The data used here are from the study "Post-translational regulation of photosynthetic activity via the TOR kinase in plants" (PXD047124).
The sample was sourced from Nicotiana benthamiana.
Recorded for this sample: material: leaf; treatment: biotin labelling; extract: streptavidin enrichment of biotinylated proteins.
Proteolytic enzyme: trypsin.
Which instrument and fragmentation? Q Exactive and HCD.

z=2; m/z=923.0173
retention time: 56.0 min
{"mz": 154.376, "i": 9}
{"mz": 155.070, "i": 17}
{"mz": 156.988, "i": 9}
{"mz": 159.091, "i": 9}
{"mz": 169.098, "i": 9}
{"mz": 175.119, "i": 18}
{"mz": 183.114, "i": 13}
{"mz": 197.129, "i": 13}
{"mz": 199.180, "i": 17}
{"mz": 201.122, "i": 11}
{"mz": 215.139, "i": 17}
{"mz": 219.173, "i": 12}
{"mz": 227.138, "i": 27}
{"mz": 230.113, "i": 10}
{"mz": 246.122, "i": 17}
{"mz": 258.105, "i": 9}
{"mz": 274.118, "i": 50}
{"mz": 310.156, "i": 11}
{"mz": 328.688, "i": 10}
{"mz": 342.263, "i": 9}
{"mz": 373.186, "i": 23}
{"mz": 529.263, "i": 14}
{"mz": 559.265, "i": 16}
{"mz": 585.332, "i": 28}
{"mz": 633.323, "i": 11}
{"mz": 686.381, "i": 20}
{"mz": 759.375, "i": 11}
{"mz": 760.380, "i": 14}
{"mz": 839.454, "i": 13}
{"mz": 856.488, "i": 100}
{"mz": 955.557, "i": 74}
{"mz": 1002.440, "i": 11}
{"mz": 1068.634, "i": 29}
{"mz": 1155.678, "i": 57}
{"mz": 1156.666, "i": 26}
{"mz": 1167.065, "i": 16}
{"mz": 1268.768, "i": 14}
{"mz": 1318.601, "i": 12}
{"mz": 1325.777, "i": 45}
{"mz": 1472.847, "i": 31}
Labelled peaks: 159.091: imm W | 175.119: y(1) | 183.114: internal-LS-H2O | 197.129: internal-LT-H2O | 201.122: internal-LS | 215.139: internal-LT | 246.122: a(2) | 274.118: b(2) | 373.186: b(3) | 559.265: b(5)-H2O | 585.332: y(5) | 686.381: y(6) | 759.375: b(7)-H2O | 839.454: y(8)-NH3 | 856.488: y(8) | 955.557: y(9) | 1068.634: y(10) | 1155.678: y(11) | 1325.777: y(13) | 1472.847: y(14)
Possible peptides:
#1 SWVFGLSLVGLTPLAER [firm, 99%]
Chemical formula: C87H137N21O23
Calculated monoisotopic mass: 1844.0196 Da
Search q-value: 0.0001
Measured neutral mass: 1844.020 Da